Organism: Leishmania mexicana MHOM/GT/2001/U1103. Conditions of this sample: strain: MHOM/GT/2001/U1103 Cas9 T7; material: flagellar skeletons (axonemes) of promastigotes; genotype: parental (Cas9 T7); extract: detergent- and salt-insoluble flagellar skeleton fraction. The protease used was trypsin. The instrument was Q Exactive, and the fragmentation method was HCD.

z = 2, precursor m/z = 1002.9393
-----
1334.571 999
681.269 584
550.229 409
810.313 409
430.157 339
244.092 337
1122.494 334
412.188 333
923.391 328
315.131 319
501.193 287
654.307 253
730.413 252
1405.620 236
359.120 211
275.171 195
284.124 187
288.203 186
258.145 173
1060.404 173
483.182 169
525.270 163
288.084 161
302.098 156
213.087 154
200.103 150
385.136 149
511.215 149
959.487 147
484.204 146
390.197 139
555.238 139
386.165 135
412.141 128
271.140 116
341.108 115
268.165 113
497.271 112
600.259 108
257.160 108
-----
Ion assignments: 275.171: y2 +QK | 390.197: y3 +D | 550.229: y4 +C[Carbamidomethyl] | 681.269: y5 +M | 810.313: y6 +E | 923.391: y7 +L | 1122.494: y9 +AQ | 1334.571: y11 +PD | 1405.620: y12 +A | 600.259: b7 | 257.160: y2-H2O | 258.145: y2-NH3 | 511.215: b6-H2O | 200.103: int(AQ) | 213.087: int(PD) | 244.092: int(DQ) | 284.124: int(APD) | 288.084: int(DDG) | 302.098: int(ADD) | 315.131: int(DAQ) | 359.120: int(ADDG) | 525.270: int(PDAQL) | 654.307: int(PDAQLE)
Rank 1: AVADDGAAPDAQLEMC[Carbamidomethyl]DQK
Posterior probability: 99%
Formula: C80H129N23O33S2 | Cleavages seen: 9 of 18 | From protein: Uncharacterized protein (LMXM_05_0260, E9AKD1) | Residues: 258-276 | Species: Leishmania mexicana | Precursor neutral mass: 2003.864 Da | Residues whose order the peaks leave open: A1-A7, P9-D10, A11-Q12, Q18-K19